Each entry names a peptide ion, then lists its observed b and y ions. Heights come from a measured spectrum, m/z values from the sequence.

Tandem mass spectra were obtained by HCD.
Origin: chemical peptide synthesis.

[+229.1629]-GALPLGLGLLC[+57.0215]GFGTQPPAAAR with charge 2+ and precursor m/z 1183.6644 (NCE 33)
(175.1190 | 8) y1
(246.1561 | 3) y2
(287.1917 | 6) b1
(317.1932 | 4) y3
(358.2288 | 46) b2
(388.2303 | 1) y4
(471.3128 | 100) b3
(485.2831 | 5) y5
(568.3656 | 5) b4
(582.3358 | 40) y6
(681.4497 | 16) b5
(710.3944 | 4) y7
(738.4711 | 12) b6
(811.4421 | 2) y8
(851.5552 | 12) b7
(868.4636 | 6) y9
(908.5767 | 6) b8
(948.5117 | 8) y19++
(1005.0536 | 1) y20++
(1015.5320 | 2) y10
(1021.6607 | 7) b9
(1072.5535 | 6) y11
(1134.7448 | 6) b10
(1232.5841 | 9) y12
(1294.7754 | 2) b11
(1345.6681 | 6) y13
(1458.7522 | 2) y14
(1498.8654 | 2) b13
(1515.7737 | 8) y15
(1628.8577 | 2) y16
(1685.8792 | 5) y17
(1784.9930 | 3) b16
(1896.0160 | 8) y19

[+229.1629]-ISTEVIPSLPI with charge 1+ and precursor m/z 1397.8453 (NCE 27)
(229.1547 | 2) y2
(343.2543 | 2) b1
(526.3235 | 4) y5
(531.3340 | 1) b3
(639.4076 | 2) y6
(660.3766 | 8) b4
(759.4450 | 29) b5
(872.5291 | 100) b6
(969.5818 | 2) b7
(1056.6139 | 7) b8
(1169.6979 | 31) b9

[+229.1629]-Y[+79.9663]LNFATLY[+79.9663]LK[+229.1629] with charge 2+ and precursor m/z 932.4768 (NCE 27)
(376.2757 | 100) y1
(473.1999 | 37) b1
(489.3598 | 35) y2
(586.2839 | 24) b2
(700.3268 | 31) b3
(732.3895 | 39) y3
(845.4735 | 27) y4
(847.3953 | 33) b4
(918.4324 | 54) b5
(946.5212 | 42) y5
(1017.5583 | 29) y6
(1132.5641 | 18) b7
(1164.6267 | 23) y7
(1278.6697 | 11) y8
(1375.5938 | 22) b8
(1391.7537 | 12) y9
(1488.6779 | 26) b9

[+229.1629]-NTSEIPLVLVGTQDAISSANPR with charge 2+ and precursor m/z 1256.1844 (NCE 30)
(272.1717 | 7) y2
(344.2131 | 5) b1
(445.2608 | 10) b2
(457.2518 | 4) y4
(532.2928 | 4) b3
(631.3158 | 7) y6
(661.3354 | 51) b4
(774.4195 | 100) b5
(815.4370 | 27) y8
(871.4723 | 4) b6
(984.5563 | 17) b7
(1083.6248 | 23) b8
(1159.5702 | 4) y11
(1196.7089 | 16) b9
(1216.5917 | 31) y12
(1295.7772 | 16) b10
(1315.6600 | 17) y13
(1428.7441 | 34) y14
(1453.8463 | 4) b12
(1527.8125 | 9) y15
(1696.9319 | 8) b14
(1737.9493 | 79) y17
(1851.0334 | 8) y18

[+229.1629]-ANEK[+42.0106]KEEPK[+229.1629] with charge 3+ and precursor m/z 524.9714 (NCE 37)
(237.1679 | 11) y2++
(376.2757 | 40) y1
(473.3285 | 100) y2
(486.2716 | 21) b6++
(544.2928 | 23) b3
(550.7929 | 12) b7++
(602.3711 | 24) y3
(714.3984 | 46) b4
(731.4137 | 38) y4

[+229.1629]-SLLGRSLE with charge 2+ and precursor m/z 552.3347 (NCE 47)
(148.0604 | 26) y1
(261.1445 | 14) y2
(317.2022 | 60) b1
(348.1765 | 3) y3
(378.7501 | 41) b5++
(422.2661 | 10) b6++
(430.2863 | 100) b2
(478.8082 | 3) b7++
(504.2776 | 5) y4
(543.3704 | 61) b3
(561.2991 | 13) y5
(600.3918 | 36) b4
(674.3832 | 14) y6
(787.4672 | 9) y7

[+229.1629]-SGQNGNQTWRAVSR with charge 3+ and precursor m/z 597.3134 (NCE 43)
(175.1190 | 100) y1
(262.1510 | 32) y2
(294.6824 | 2) y5++
(317.2022 | 26) b1
(361.2194 | 18) y3
(374.2237 | 37) b2
(387.7221 | 10) y6++
(432.2565 | 68) y4
(438.2459 | 4) y7++
(502.2823 | 80) b3
(559.2967 | 4) y9++
(587.8074 | 11) y10++
(616.3252 | 31) b4
(644.8289 | 10) y11++
(673.3467 | 37) b5
(679.8418 | 17) b10++
(708.8582 | 4) y12++
(715.3604 | 10) b11++
(737.3689 | 18) y13++
(764.8945 | 8) b12++
(787.3896 | 34) b6
(808.4106 | 32) b13++
(915.4482 | 9) b7
(1016.4958 | 5) b8

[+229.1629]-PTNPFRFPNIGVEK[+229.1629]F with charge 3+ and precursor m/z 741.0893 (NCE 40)
(166.0863 | 8) y1
(428.2707 | 21) b2
(471.7716 | 36) b6++
(523.3442 | 56) y2
(542.3136 | 100) b3
(545.3058 | 5) b7++
(639.3663 | 6) b4
(650.8536 | 17) b9++
(652.3867 | 38) y3
(718.4166 | 5) y10++
(735.9064 | 25) b11++
(751.4551 | 16) y4
(785.4406 | 14) b12++
(786.4348 | 16) b5
(808.4766 | 60) y5
(840.4772 | 17) y12++
(849.9619 | 14) b13++
(897.4987 | 19) y13++
(921.5607 | 17) y6
(942.5359 | 5) b6
(948.0225 | 6) y14++
(1035.6036 | 10) y7
(1132.6564 | 36) y8
(1279.7247 | 11) y9